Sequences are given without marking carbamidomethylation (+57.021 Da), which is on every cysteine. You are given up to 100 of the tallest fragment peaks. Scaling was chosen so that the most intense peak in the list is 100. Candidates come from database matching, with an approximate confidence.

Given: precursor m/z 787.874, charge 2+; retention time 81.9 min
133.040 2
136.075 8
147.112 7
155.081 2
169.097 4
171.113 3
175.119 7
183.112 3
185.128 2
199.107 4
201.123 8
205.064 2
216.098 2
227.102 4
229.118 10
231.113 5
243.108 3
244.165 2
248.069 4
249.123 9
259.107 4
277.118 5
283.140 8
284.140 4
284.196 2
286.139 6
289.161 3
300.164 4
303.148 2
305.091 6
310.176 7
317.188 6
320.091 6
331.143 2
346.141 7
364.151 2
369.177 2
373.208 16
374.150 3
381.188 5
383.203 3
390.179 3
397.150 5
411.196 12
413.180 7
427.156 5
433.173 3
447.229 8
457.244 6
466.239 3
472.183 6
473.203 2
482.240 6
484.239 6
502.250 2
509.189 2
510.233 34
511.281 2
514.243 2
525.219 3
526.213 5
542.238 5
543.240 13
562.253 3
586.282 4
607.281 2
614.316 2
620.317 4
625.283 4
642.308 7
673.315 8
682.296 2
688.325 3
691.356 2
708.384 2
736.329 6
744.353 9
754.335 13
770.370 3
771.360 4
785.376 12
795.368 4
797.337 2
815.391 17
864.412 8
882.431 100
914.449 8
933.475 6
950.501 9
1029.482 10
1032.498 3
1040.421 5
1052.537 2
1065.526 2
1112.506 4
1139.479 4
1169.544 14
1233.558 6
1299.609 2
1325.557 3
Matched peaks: 136.075 = immonium Y, 147.112 = y1, 201.123 = a2, 229.118 = b2, 310.176 = y2, 457.244 = y3, 586.282 = y4, 673.315 = y5, 744.353 = y6, 815.391 = y7, 914.449 = y8, 1029.482 = y9, 1169.544 = y11-CH4SO, 1233.558 = y11
Top hit: IDIGM(ox)DVAASEFYK
Confidence: near certain, 99%
Modifications: oxidation on M5; Monoisotopic mass: 1573.7334 Da; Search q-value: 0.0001; Source protein: Enolase (g.32430, A0A1B6FWI2); Residues whose order the peaks leave open: I1-D2, G4-M5

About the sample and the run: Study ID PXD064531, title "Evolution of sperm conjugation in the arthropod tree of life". The sample: organism: Cuerna striata; material: spermatostyles (pooled from several males); extract: SDS-PAGE gel slice, in-gel tryptic digest; fraction: gel slice 2. Digestion of the proteins employed trypsin. Instrument of acquisition: Orbitrap Fusion Lumos.